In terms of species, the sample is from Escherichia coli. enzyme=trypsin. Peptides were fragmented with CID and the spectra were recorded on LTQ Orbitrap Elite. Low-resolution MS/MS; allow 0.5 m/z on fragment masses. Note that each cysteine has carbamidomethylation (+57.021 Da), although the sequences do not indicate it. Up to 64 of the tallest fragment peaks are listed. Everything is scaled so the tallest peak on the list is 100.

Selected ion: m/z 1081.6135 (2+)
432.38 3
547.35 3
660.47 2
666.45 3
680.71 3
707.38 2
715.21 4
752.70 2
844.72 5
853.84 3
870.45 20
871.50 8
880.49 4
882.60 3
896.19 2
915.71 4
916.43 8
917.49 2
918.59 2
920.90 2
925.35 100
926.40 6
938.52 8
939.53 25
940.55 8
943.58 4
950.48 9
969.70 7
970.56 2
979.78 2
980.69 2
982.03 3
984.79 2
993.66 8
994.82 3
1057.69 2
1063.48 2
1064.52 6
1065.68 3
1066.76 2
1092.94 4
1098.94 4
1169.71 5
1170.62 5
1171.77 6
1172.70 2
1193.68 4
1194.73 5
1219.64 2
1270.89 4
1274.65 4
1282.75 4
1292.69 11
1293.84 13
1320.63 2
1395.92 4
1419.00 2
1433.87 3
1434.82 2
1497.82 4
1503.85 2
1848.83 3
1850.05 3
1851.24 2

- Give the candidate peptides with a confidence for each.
  SIIPPGTTLLAEVPLLDNNGK - very high, 99%

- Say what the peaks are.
  * 432.38 = y4
* 660.47 = y6
* 666.45 = b7
* 870.45 = y8
* 871.50 = y8 M+1
* 880.49 = b9
* 916.43 = y18-H2O^2 or y18-NH3^2
* 925.35 = y18^2
* 969.70 = y9
* 970.56 = y9 M+1
* 993.66 = b10
* 994.82 = b10 M+1
* 1064.52 = b11
* 1065.68 = b11 M+1
* 1169.71 = y11
* 1193.68 = b12
* 1274.65 = b13-H2O
* 1282.75 = y12
* 1292.69 = b13
* 1395.92 = y13

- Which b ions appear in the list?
  b7, b9, b10, b11, b12 and b13.

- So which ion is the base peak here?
  At m/z 925.35 the ion is y18^2, which denotes the last 18 residues (PPGTTLLAEVPLLDNNGK), charge 2+.

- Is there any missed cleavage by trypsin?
  No, none.

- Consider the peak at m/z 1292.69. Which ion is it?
  The ion at m/z 1292.69 is b13, corresponding to the first 13 residues (SIIPPGTTLLAEV), charge 1+.